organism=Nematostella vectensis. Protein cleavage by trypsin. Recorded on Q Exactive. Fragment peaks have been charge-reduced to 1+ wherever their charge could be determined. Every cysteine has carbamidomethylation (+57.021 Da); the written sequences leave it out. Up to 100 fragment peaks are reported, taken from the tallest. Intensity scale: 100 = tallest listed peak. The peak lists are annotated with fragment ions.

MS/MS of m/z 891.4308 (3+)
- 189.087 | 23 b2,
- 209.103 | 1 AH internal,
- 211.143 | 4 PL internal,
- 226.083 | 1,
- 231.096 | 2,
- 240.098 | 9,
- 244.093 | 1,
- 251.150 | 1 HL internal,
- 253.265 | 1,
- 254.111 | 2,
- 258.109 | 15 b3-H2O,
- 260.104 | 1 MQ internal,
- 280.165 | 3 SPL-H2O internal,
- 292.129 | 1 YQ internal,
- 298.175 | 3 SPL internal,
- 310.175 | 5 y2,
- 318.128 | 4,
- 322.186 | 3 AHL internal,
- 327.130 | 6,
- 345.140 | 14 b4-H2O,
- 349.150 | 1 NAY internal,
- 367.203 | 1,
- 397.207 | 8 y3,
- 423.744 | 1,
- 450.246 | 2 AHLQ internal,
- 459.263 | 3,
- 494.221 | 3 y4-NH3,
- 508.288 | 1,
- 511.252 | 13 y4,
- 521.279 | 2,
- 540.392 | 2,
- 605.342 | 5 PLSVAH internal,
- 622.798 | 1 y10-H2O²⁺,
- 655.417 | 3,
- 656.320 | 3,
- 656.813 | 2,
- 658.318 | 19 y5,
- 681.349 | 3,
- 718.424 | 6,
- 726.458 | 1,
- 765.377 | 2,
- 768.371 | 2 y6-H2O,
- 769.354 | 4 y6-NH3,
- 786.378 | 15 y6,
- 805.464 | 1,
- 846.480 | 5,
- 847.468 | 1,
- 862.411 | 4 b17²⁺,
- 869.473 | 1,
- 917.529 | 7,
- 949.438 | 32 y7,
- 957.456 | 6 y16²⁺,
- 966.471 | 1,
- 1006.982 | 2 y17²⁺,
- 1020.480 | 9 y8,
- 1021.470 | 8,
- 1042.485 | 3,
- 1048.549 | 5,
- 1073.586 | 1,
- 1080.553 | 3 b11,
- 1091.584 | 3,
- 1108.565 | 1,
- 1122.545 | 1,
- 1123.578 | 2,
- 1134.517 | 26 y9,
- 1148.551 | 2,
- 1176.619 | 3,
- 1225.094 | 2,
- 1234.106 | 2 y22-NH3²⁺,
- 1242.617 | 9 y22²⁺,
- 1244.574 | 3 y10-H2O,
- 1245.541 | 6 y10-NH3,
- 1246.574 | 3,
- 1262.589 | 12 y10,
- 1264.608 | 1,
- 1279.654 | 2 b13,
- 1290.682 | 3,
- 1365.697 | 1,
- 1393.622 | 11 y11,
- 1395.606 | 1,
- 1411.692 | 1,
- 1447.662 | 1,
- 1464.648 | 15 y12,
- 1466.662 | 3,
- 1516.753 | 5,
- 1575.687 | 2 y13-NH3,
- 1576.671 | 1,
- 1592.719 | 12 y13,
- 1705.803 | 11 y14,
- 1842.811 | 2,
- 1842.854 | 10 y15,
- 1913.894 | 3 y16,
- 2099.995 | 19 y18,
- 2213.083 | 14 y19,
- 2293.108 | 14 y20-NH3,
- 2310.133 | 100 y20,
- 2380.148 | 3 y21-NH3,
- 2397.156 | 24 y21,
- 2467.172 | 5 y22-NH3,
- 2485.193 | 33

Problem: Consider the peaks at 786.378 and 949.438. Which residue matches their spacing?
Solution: Observed 163.060, residue mass 163.063, matched to tyrosine (Y).

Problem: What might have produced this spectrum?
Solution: TSSSPLSVAHLQAMQNAYQFNSYK (0.99)

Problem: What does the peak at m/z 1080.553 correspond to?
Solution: m/z 1080.553 is due to b11, that is, the first 11 residues (TSSSPLSVAHL), charge 1+.

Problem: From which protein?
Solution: Leukotriene A(4) hydrolase (NEMVEDRAFT_v1g247046, A7SS27), residues 511 to 534.